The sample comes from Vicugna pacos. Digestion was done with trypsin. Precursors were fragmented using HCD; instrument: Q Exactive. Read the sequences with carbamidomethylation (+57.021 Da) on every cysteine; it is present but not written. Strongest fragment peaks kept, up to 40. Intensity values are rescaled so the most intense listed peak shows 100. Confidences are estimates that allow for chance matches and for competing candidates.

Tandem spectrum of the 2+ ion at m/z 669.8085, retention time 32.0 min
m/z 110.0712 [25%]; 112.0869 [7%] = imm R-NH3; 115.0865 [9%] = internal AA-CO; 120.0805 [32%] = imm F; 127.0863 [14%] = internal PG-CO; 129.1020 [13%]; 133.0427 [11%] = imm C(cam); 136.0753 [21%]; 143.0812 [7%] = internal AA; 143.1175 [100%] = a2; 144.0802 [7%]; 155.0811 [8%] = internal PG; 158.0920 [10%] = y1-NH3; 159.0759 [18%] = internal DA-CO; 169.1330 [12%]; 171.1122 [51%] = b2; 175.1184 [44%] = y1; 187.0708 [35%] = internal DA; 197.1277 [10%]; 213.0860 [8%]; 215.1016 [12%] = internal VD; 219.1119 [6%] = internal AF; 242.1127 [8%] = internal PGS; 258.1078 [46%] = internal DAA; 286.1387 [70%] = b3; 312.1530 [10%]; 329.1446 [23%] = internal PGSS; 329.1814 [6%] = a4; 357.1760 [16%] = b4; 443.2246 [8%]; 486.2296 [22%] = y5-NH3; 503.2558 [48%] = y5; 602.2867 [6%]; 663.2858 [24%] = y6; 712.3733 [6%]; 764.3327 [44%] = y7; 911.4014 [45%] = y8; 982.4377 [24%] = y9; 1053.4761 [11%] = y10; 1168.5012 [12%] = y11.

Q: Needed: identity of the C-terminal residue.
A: Arginine, R.

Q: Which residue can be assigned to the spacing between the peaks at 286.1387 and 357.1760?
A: For a gap of 71.0373, the match is alanine (A), with residue mass 71.0371.

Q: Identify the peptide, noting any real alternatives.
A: AVDAAFTCPGSSR (near certain)

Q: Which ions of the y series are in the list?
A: y1, y5, y6, y7, y8, y9, y10 and y11.

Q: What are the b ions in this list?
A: b2, b3 and b4.

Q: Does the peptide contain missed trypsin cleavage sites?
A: Missed sites: 0.